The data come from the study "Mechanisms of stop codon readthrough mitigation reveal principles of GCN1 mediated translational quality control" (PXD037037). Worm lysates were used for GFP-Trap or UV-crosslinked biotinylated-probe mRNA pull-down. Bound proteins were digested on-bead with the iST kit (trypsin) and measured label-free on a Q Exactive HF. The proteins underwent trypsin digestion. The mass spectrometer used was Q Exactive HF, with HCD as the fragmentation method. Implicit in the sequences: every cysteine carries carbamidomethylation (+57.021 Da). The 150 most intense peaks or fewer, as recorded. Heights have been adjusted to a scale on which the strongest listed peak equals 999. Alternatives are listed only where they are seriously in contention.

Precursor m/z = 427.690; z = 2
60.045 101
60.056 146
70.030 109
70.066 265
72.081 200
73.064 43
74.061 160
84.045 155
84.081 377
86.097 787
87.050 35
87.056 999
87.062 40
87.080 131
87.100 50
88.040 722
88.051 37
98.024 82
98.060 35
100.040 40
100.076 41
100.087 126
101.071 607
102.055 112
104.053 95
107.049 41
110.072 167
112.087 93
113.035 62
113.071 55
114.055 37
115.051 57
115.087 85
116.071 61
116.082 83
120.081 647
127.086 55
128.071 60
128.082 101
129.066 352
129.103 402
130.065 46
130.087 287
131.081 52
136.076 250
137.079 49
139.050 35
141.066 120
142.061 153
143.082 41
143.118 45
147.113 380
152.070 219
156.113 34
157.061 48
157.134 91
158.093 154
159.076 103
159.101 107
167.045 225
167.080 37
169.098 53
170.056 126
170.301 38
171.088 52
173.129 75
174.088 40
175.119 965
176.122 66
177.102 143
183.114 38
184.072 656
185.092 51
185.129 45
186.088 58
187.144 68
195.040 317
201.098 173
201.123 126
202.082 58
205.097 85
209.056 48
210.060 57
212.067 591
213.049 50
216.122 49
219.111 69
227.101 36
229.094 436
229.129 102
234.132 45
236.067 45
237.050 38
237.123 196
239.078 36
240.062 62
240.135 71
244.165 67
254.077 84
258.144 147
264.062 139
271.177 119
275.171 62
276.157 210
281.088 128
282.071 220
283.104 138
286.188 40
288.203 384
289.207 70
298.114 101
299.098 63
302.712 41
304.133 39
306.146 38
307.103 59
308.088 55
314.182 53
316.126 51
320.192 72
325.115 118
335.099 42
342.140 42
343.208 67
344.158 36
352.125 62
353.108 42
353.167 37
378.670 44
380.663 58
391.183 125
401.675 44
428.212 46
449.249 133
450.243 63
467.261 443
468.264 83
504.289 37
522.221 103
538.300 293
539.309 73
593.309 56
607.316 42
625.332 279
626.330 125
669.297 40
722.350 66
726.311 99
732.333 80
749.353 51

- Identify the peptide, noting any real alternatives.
  GAGFMDEK (confident)

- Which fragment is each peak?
  84.045 [imm. E-H2O]; 84.081 [imm. K-NH3]; 88.040 [imm. D]; 101.071 [a2]; 102.055 [imm. E]; 104.053 [imm. M]; 120.081 [imm. F]; 129.066 [b2]; 129.103 [y1-H2O]; 130.087 [y1-NH3]; 147.113 [y1]; 158.093 [a3]; 186.088 [b3]; 258.144 [y2-H2O]; 276.157 [y2]; 391.183 [y3]; 522.221 [y4]; 669.297 [y5]; 726.311 [y6]

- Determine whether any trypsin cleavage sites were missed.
  None.

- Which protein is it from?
  SAP domain-containing protein (acin-1, P91156, Caenorhabditis elegans), residues 476 to 483.

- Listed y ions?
  y1, y2, y3, y4, y5 and y6.